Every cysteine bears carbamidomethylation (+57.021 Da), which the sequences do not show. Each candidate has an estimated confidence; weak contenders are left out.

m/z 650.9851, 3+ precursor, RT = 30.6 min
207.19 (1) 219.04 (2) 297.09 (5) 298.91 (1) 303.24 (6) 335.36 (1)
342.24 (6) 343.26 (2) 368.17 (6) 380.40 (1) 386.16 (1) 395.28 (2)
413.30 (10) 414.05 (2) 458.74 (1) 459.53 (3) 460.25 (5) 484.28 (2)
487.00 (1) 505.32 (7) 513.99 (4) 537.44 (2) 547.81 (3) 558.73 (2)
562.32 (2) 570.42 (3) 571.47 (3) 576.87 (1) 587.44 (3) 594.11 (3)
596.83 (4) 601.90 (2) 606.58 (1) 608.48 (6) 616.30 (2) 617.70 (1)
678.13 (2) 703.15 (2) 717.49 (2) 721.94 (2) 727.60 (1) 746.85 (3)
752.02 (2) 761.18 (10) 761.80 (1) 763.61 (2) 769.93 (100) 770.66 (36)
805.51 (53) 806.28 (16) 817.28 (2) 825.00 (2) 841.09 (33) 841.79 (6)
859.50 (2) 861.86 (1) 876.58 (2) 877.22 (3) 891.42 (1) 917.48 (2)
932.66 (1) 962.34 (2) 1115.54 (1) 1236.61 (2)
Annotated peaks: y2 303.24; b5 342.24; b6 413.30; y20+++ 608.48; y14++ 678.13; y7 or y16-H2O++ 761.18; y16++ 769.93; y17++ 805.51; b20++ 825.00; y18++ 841.09
Best candidate: GAAAAAPSGPGAHSSGSAQDKR
Estimated confidence: 90%
Modified residues: none
Elemental formula: C78H127N29O30
Theoretical neutral mass: 1949.9304 Da
Mass error: +1.6 ppm
Backbone bonds with an ion: 6 of 21
Source protein: Potassium channel tetramerization domain containing 8 (KCTD8, G3MWZ7)
Position in protein: 181-202
Taxon: Bos taurus
Observed mass: 1949.933 Da

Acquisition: Biological source: Bos taurus. The sample: material: brain cortex; health: healthy; treatment: adult (7-12 years). Digestion of the proteins employed trypsin. How were the spectra acquired? On LTQ Orbitrap, using CID. MS2 resolution: low (0.5 m/z tolerance).